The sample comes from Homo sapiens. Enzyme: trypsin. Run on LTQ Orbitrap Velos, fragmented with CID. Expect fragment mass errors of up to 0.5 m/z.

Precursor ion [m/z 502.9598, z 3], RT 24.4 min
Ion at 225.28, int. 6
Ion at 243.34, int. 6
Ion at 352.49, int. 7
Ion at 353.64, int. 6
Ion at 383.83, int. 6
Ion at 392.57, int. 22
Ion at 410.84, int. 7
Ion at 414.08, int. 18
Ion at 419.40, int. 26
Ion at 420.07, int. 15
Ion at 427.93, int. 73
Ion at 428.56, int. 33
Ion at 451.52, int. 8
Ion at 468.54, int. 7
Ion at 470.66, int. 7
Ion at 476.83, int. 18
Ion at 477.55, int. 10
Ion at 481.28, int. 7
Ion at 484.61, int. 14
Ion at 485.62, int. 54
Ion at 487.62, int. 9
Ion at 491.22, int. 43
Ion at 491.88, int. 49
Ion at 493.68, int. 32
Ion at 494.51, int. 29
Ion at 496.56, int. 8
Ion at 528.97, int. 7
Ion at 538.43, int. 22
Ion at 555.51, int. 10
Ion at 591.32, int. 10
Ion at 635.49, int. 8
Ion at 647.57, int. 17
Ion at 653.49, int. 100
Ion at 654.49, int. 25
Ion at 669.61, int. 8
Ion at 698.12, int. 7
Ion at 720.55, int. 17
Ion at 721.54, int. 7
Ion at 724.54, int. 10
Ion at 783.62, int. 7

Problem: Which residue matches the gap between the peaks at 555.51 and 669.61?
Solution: The match is asparagine (N): gap 114.10, residue mass 114.04.

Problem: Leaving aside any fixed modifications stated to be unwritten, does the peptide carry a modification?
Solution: Yes. Reportable: a heavy SILAC label on K1 and a heavy SILAC label on K14.

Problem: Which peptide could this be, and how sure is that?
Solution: K[+6.0201]PPLLNNADSVQAK[+6.0201] [confident, 99%]

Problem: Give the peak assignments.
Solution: 352.49 is y3+ | 392.57 is b7++ | 410.84 is y8-H2O++ | 420.07 is y8++ | 427.93 is b8++ | 451.52 is y4+ | 485.62 is b9++ | 528.97 is b10++ | 538.43 is y5+ | 555.51 is b5+ | 635.49 is y6-H2O+ | 653.49 is y6+ | 654.49 is y6+ isotope | 669.61 is b6+ | 724.54 is y7+ | 783.62 is b7+

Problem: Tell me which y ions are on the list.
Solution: y3, y4, y5, y6, y7 and y8.

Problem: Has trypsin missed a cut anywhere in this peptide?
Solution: No, none.

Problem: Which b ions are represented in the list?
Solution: b5, b6, b7, b8, b9 and b10.